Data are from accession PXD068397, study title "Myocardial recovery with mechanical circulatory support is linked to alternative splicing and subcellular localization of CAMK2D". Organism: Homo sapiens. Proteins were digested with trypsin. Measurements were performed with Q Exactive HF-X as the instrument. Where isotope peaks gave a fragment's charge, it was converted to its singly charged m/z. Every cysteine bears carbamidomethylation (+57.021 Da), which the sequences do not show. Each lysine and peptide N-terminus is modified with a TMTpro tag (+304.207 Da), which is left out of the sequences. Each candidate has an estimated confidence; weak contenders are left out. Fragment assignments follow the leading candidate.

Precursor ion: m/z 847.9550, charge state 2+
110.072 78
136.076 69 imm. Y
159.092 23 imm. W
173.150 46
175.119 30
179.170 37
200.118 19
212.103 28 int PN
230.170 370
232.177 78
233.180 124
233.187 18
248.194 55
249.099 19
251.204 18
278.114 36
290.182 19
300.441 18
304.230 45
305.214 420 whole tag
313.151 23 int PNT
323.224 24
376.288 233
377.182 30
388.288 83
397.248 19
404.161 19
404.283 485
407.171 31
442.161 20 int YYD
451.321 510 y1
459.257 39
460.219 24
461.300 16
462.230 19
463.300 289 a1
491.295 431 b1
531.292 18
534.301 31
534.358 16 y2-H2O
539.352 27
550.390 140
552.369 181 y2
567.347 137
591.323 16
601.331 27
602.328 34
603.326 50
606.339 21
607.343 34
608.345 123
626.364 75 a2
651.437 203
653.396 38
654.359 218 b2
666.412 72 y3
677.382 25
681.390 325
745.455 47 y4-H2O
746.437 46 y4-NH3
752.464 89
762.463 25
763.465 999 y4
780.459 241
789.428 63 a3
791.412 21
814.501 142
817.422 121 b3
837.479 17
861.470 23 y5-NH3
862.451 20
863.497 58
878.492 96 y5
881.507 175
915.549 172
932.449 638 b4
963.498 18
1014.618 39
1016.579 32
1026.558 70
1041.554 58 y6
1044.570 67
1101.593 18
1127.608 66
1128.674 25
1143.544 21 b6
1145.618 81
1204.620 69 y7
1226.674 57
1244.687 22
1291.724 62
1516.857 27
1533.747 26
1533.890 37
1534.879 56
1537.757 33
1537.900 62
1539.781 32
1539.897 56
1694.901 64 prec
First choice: WYYDPNTK
ID confidence: 99%
Share of listed intensity explained: 47%
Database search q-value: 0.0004
Protein: Collagen alpha-3(VI) chain (COL6A3, P12111)
Species: Homo sapiens
Observed mass: 1693.895 Da